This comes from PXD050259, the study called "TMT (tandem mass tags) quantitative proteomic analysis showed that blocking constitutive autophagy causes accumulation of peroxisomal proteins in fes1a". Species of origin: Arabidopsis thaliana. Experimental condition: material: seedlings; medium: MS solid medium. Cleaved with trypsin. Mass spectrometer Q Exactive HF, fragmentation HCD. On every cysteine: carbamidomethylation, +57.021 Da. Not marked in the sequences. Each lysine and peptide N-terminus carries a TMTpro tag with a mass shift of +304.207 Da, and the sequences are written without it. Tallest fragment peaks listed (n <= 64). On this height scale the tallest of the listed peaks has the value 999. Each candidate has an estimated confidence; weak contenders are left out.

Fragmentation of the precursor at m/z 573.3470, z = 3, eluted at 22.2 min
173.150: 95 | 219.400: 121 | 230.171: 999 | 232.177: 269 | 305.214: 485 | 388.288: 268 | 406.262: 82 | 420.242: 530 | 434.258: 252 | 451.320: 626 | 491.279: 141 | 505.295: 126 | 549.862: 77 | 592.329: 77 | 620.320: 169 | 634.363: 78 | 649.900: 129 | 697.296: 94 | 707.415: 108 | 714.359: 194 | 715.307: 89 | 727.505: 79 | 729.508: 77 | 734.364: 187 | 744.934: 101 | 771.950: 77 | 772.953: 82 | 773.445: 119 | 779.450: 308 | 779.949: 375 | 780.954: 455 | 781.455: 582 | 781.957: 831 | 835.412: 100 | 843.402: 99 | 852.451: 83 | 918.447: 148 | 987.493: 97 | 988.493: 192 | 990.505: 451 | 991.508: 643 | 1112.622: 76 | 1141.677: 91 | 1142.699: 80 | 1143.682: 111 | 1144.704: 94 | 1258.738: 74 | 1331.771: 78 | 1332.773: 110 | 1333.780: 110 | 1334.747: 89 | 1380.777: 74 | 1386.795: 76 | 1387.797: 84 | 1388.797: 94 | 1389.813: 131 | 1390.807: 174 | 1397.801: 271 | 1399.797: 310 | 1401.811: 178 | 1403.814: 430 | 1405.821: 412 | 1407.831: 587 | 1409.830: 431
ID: DAENTKK (90%)
Mods: only the fixed ones
Elemental formula: C56[13C]21H131N13[15N]6O23
Monoisotopic mass: 1717.0192 Da
Precursor mass error: -0.0 ppm
Intensity explained: 18%
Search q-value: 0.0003
Residues whose order the peaks leave open: none
Peak assignments: [(305.214, "tag ion"), (420.242, "b1"), (451.320, "y1"), (491.279, "b2"), (549.862, "y4^2+"), (592.329, "a3"), (620.320, "b3"), (634.363, "b6^2+"), (649.900, "y6^2+"), (734.364, "b4"), (835.412, "b5")]